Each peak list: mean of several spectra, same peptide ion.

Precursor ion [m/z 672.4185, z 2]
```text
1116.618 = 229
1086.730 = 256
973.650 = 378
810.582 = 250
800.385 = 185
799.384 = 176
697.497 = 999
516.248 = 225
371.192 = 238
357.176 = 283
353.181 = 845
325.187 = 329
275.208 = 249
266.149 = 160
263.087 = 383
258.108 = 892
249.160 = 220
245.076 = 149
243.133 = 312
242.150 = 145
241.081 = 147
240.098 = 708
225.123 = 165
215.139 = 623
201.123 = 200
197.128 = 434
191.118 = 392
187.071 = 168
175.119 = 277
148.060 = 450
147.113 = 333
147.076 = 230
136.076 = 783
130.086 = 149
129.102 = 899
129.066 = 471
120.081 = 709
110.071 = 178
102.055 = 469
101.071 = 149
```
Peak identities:
  147.113 y1
  275.208 y2
  697.497 y6
  810.582 y7
  973.650 y8
  1086.730 y9
  258.108 b2
  371.192 b3
  129.102 y1-H2O
  130.086 y1-NH3
  240.098 b2-H2O
  241.081 b2-NH3
  353.181 b3-H2O
  516.248 b4-H2O
  102.055 a1
  197.128 internal PV
  242.150 internal QI
  101.071 immonium Q
  136.076 immonium Y
Possible peptides:
- EQIYIPVLIKK | 99%
Mods: none | Formula: C65H110N14O16 | Backbone bonds with an ion: 6 of 10

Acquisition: The sample was prepared from Escherichia coli. The peptide ions were fragmented by HCD.